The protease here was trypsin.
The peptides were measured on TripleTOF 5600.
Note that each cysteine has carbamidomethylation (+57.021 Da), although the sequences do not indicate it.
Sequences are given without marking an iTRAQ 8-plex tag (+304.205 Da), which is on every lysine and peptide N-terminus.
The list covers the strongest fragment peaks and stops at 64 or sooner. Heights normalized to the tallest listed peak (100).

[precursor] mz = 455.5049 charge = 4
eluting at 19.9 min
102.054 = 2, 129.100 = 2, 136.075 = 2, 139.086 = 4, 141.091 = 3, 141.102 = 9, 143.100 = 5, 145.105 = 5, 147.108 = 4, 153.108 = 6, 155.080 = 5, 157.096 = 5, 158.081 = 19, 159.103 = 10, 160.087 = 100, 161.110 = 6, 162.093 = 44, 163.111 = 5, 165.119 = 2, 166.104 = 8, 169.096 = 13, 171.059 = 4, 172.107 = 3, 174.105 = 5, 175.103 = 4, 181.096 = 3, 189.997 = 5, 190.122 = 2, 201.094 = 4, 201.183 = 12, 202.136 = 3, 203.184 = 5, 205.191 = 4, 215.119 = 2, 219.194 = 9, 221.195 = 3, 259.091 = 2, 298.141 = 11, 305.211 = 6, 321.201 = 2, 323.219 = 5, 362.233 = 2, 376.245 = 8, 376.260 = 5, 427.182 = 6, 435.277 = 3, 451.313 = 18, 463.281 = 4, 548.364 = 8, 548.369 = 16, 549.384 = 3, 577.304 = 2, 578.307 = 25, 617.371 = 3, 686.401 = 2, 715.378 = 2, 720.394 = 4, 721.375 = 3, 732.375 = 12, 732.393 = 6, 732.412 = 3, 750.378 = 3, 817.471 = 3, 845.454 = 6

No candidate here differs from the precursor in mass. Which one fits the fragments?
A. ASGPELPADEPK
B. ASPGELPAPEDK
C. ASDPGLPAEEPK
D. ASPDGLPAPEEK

It's C: ASDPGLPAEEPK. How many b and y ions does each candidate match? 4 for A, 3 for B, 7 for C and 5 for D.

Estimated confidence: near certain
Peak labels: 578.307 is b3 | 451.313 is y1 | 548.369 is y2 | 732.375 is b5 | 376.245 is b1 | 305.211 is intact tag | 845.454 is b6 | 463.281 is b2 | 435.277 is a2 | 102.054 is imm. E